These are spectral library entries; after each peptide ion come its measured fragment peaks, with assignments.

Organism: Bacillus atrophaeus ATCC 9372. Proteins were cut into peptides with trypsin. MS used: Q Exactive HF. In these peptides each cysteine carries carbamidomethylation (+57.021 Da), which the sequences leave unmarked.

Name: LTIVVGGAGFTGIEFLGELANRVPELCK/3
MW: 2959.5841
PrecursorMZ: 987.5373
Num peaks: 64
213.159 17 IV internal
215.139 30 b2
244.165 6
296.196 11 TIV-H2O internal
307.142 20 y2
310.171 6
310.212 98 b3-H2O
314.208 23 TIV internal
328.222 29 b3
395.264 10
399.296 20 a4
409.280 10 b4-H2O
413.276 10 TIVV internal
420.227 13 y3
427.292 38 b4
452.286 7
508.350 6 b5-H2O
643.325 6
646.321 47 y5
661.335 7
745.391 7 y6
760.402 6
847.440 7
887.958 8 y15^2
901.479 6 y7
944.473 5
973.009 14 y17^2
1015.522 13 y8
1023.540 17 y18^2
1024.527 10
1025.015 7
1040.552 11
1052.511 6
1086.564 14 y9
1089.529 10
1097.061 12 y19^2
1125.590 34 y20^2
1126.075 32
1161.088 13 y21^2
1189.627 25 y22^2
1190.107 30
1192.718 6
1199.652 16 y10
1200.626 10
1209.102 7 y23-H2O^2
1218.126 100 y23^2
1231.597 6
1258.613 6
1267.656 50 y24^2
1317.177 8 y25^2
1317.694 28
1318.672 8
1385.716 38 y12
1498.801 20 y13
1499.782 11
1645.868 18 y14
1646.844 14
1761.892 6
1774.923 19 y15
1775.882 19
1789.896 13
1888.967 12
1944.993 8 y17
1945.992 11 y17 iso1
Reliability: almost certain

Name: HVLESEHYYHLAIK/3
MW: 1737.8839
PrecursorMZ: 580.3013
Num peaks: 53
120.081 16
129.102 71 y1-H2O
130.086 66 y1-NH3
136.076 26 imm. Y
138.066 12
138.160 12
147.113 85 y1
157.132 10
164.118 11
199.071 21 ES-H2O internal
201.123 100
209.139 75 a2
217.082 13 ES internal
227.486 10
229.094 15
229.118 35
237.135 51 b2
249.923 12
258.142 15
260.196 19 y2
275.171 20
356.070 11
375.938 11
381.136 16
388.253 18
416.699 31 b7^2
457.275 12
466.282 19
470.560 13
477.001 13
479.257 16 b4
511.183 14
530.231 18
570.773 14
574.627 17 prec-NH3^3
630.816 13 y10^2
634.298 27
648.296 62 b10^2
695.332 37 b6
704.833 20 b11^2
740.353 24 b12^2
744.433 18 y6
751.888 28 y12^2
760.421 27
761.409 15
769.346 21
801.919 17
860.517 44
913.542 18
931.556 51
932.574 22
1059.462 15
1158.520 14 b9
Reliability: almost certain

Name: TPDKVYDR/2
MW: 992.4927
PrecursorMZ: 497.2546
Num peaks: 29
70.066 15 imm. P
103.776 14
106.086 100
120.976 15
175.119 34 y1
183.112 22
248.915 28
266.928 18
270.980 22
288.989 45
306.962 20
306.999 21
324.968 24
384.883 46
391.413 16
402.893 42
402.971 28
446.732 77 y7^2
453.209 24 y3
475.242 29
478.867 47
479.689 18
479.862 25
487.772 31
488.265 28
552.268 18 y4
703.923 19
795.407 29 y6
909.139 17
Reliability: almost certain

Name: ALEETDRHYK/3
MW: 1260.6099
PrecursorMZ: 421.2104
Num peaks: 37
100.037 11
110.072 27 imm. H
125.456 10
128.609 10
129.102 55 y1-H2O
130.086 22 y1-NH3
133.793 11
136.076 41 imm. Y
147.113 26 y1
149.024 32
149.556 10
157.134 100 a2
171.138 12
173.843 11
175.965 13
185.081 13
185.128 26 b2
215.141 10
218.226 10
223.155 13
231.098 13 ET internal
251.150 11
303.427 11
307.009 38
310.179 19 y2
326.959 12
474.726 13 y7^2
521.738 11
530.243 34 y8-H2O^2
539.253 35 y8^2
590.325 18
595.797 14 y9^2
768.321 15
799.211 10
819.405 12 y6
949.427 12
1030.110 10
Reliability: almost certain

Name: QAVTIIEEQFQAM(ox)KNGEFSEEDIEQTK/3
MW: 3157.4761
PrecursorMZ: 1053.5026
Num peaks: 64
228.389 23
281.160 29 b3-H2O
282.145 26 b3-NH3
299.171 80 b3
358.206 27 y3-H2O
364.195 21
365.181 89
376.217 30 y3
382.207 55 b4-H2O
383.190 77 b4-NH3
396.217 22
400.216 44 b4
478.264 79
495.293 33 b5-H2O
496.281 43 b5-NH3
505.257 53 y4
551.027 20
618.343 48 y5
733.369 30 y6
828.370 21
858.992 23
862.420 48 y7
992.442 29
1002.499 23
1026.486 36
1027.464 27
1041.519 24
1044.504 24
1047.211 54
1047.519 32
1047.831 67 prec-NH3^3
1048.151 42
1073.973 30 y18^2
1078.489 75 y9
1130.000 25
1144.102 31
1202.122 64
1202.594 43
1203.057 28
1225.539 88 y10
1240.525 24
1251.660 37
1258.530 33 y21-NH3^2
1267.046 46 y21^2
1291.583 48
1308.186 31
1315.097 31 y22-NH3^2
1323.597 100 y22^2
1344.184 71
1380.630 31
1381.095 52
1399.120 52
1399.660 54
1408.734 51
1411.630 26 y12
1422.646 31
1430.648 51 y24^2
1458.236 73
1480.672 40
1481.139 26
1525.657 49 y13
1526.620 36
1566.766 34
1669.228 25
Reliability: almost certain